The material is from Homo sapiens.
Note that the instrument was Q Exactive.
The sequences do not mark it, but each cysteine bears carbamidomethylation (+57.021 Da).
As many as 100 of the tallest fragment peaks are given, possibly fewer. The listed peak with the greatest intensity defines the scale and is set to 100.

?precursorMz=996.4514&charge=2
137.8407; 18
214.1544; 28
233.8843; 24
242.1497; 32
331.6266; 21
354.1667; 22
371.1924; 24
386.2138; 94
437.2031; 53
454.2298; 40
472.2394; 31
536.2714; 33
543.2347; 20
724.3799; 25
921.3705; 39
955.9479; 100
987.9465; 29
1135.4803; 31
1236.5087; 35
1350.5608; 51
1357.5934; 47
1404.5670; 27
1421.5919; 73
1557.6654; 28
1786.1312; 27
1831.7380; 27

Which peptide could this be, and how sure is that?
QLETVANTVDSDM[+15.9949]GEPNR (confidence 99%)

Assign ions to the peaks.
a2 (214.15); b2 (242.15); b3-NH3 (354.17); b3 (371.19); y3 (386.21); b4-H2O (454.23); b4 (472.24); y8 (921.37); parent-NH3++ (987.95); y11 (1236.51); y12 (1350.56); y13-CH4SO (1357.59); y13-NH3 (1404.57); y13 (1421.59)

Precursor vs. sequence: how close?
The calculated m/z comes out at 996.4524, for an error of -1.0 ppm.